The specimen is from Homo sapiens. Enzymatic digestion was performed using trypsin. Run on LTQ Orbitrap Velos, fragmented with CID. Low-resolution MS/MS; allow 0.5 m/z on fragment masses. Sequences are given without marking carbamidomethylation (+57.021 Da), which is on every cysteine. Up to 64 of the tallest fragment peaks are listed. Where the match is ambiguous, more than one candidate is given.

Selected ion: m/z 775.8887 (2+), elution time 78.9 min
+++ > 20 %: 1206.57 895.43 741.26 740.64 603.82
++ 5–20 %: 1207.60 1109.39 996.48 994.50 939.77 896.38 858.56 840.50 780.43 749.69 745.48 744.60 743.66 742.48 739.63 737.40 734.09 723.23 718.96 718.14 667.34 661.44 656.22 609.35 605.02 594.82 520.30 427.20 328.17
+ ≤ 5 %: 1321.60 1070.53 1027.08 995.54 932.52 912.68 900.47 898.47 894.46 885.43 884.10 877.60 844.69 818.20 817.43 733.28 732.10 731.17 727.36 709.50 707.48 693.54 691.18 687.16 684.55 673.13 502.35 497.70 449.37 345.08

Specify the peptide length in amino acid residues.
Length: 14 residues.

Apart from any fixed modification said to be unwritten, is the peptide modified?
Yes. Present: a heavy SILAC label on K13 and a heavy SILAC label on K14.

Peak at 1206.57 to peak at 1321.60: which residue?
The peaks are 115.03 apart, matching aspartate (D) with residue mass 115.03.

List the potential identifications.
DNDPDVDLFAGTK[Label:13C(6)15N(2)]K[Label:13C(6)15N(2)]
Confidence: 99%

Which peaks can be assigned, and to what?
603.82 → y11^2
895.43 → y8
1206.57 → y11
994.50 → y9
718.14 → y13^2
667.34 → y6
1207.60 → y11 M+1
594.82 → y11-H2O^2
520.30 → y5
896.38 → y8 M+1
780.43 → y7
1109.39 → y10
661.44 → y12^2
656.22 → b6
497.70 → y9^2
995.54 → y9 M+1
1321.60 → y12
345.08 → b3
449.37 → y4
502.35 → y5-H2O

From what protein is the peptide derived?
WASH complex subunit 2A (WASHC2A, Q641Q2), residues 854 to 867; it is shared, with other genes numbering 1.

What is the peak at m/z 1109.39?
Assignment for m/z 1109.39: y10, i.e. the last 10 residues (DVDLFAGTKK), charge 1+.